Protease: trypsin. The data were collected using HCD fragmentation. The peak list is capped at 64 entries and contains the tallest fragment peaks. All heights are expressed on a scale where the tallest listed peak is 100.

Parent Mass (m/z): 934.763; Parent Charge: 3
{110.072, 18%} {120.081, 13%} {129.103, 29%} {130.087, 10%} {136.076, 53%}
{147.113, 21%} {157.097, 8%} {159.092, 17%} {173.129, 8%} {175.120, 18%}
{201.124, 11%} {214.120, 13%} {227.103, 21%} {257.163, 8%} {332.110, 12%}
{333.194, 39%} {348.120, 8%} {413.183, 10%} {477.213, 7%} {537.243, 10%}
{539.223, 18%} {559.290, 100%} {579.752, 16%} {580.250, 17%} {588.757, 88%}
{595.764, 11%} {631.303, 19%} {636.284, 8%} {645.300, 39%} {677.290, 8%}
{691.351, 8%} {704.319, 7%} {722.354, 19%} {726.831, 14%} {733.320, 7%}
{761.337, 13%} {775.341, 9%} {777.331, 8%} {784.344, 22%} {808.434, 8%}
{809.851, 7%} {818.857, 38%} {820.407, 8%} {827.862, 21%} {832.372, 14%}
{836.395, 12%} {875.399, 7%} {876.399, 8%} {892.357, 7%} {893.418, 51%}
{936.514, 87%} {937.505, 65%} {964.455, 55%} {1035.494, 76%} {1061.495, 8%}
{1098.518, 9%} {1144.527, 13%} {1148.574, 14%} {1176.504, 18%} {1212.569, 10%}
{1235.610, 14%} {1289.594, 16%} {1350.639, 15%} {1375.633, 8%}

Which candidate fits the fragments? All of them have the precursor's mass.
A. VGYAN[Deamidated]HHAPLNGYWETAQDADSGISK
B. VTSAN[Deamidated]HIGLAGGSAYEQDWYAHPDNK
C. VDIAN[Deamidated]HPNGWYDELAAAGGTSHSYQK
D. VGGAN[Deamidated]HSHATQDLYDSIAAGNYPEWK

D
b and y ions with a match: 4 for A, 4 for B, 3 for C and 23 for D.

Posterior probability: 0.95
Interpreted peaks:
110.072: Imm-H
129.103: a2
130.087: y1-NH3
136.076: Imm-Y
147.113: y1
157.097: b2
159.092: Imm-W
173.129: internal SI-CO
201.124: internal SI
214.120: b3
227.103: internal PE
333.194: y2
413.183: internal PEW
537.243: b6
559.290: y4
579.752: b12-H2O^2+
580.250: b12-NH3^2+
588.757: b12^2+
645.300: b13^2+
722.354: y5
726.831: b14^2+
761.337: b8
775.341: b15-H2O^2+
784.344: b15^2+
818.857: b16-H2O^2+
827.862: b16^2+
832.372: b9
836.395: y6
876.399: y7-NH3
893.418: y7
964.455: y8
1035.494: y9
1148.574: y10
1176.504: b12
1235.610: y11
1289.594: b13
1350.639: y12